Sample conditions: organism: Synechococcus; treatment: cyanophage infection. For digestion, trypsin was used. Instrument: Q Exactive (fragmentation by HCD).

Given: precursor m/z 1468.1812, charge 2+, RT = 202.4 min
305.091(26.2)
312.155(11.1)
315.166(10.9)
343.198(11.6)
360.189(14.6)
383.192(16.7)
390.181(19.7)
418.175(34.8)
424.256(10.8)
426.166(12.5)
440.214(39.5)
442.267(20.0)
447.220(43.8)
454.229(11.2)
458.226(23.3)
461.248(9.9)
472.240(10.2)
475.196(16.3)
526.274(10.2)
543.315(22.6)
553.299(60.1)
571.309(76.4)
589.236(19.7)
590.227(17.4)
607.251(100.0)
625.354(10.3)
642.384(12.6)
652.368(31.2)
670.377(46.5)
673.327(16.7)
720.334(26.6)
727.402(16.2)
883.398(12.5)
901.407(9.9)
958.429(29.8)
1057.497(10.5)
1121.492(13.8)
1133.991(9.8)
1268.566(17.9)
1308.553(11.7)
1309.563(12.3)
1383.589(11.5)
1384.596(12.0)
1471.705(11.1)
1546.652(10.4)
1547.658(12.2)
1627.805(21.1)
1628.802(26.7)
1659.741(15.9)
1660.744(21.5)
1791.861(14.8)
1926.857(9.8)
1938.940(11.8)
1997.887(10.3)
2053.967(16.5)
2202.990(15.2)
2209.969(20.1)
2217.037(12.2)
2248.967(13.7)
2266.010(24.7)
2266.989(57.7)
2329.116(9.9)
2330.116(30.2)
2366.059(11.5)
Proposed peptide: EVTAGLVGPDAGKEM(+15.99)GVYFDYIC(+57.02)SGLGN
Reliability: fairly confident, 90%
Modified residues: oxidation on M15 and carbamidomethylation on C23 | Calculated mass: 2934.3416 Da | Explained intensity: 59% | Cleavages seen: 11 of 27 | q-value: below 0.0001 | Residues whose order the peaks leave open: E1-G5, P9-M15, G16-V17, Y18-D20, G25-N28
What each peak is: 360.189 [y4+], 447.220 [y5+ +S], 607.251 [y6+ +C(+57.02)], 720.334 [y7+ +I], 883.398 [y8+ +Y], 1308.553 [y11+ +YFD], 458.226 [b5+], 571.309 [b6+ +L], 670.377 [b7+ +V], 727.402 [b8+ +G], 1471.705 [b15+], 1627.805 [b17+ +GV], 2329.116 [b22+], 589.236 [y6-H2O+], 590.227 [y6-NH3+], 2248.967 [y21-NH3+], 312.155 [b3-H2O+], 383.192 [b4-H2O+], 440.214 [b5-H2O+], 553.299 [b6-H2O+], 652.368 [b7-H2O+], 543.315 [a6+], 642.384 [a7+], 305.091 [int(C(+57.02)SG)], 315.166 [int(GKE)], 343.198 [int(TAGL)], 418.175 [int(IC(+57.02)SG)], 426.166 [int(YFD)], 1309.563 [y11+ iso1], 1628.802 [b17+ iso1]